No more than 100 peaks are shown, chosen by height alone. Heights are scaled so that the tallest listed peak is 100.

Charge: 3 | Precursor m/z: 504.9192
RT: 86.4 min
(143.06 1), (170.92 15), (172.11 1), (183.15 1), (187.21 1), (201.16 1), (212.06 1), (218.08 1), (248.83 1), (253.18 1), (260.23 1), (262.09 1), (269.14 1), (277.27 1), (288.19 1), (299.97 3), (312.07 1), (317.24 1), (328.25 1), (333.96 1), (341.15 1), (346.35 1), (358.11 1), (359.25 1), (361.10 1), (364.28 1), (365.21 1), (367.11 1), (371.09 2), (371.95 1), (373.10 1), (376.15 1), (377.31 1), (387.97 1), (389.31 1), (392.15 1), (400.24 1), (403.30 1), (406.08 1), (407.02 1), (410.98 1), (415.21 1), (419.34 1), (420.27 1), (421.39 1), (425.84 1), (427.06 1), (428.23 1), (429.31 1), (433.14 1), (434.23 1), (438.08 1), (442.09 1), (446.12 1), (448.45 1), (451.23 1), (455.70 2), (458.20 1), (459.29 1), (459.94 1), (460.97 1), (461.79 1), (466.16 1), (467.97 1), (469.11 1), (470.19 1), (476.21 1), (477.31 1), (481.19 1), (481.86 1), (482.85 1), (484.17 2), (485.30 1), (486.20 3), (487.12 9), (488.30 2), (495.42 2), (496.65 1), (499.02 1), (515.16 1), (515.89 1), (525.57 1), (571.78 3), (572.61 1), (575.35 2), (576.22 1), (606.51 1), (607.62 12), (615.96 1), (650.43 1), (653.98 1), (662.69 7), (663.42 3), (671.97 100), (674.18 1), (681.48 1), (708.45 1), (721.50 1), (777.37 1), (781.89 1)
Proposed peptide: AVEALDHCVEEVAK (good)
Formula: C64H105N17O23S
Calculated monoisotopic mass: 1511.7290 Da
Error: +4.5 ppm
Backbone bonds with an ion: 5 of 13
Protein: 2,3-bisphosphoglycerate-independent phosphoglycerate mutase (gpmI, Q8XDE9)
Protein positions: 417-430
Neutral mass: 1511.736 Da
Order not shown by the fragments: A1-V2, D6-V9, E10-K14
Assigned peaks:
ion	m/z
y5	575.35
y10 2+	571.78
y11 2+	607.62
y12 2+	671.97
b2	170.92
b4	371.09
b5	484.17
y12-H2O 2+	662.69
b4 isotope	371.95
b5 isotope	485.30
y5 isotope	576.22

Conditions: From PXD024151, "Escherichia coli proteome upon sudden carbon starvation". Sample from Escherichia coli. Sample details: material: cells. The peptides come from proteins digested with trypsin. MS/MS on LTQ Orbitrap Elite, fragmentation by CID. Low-resolution MS/MS; allow 0.5 m/z on fragment masses.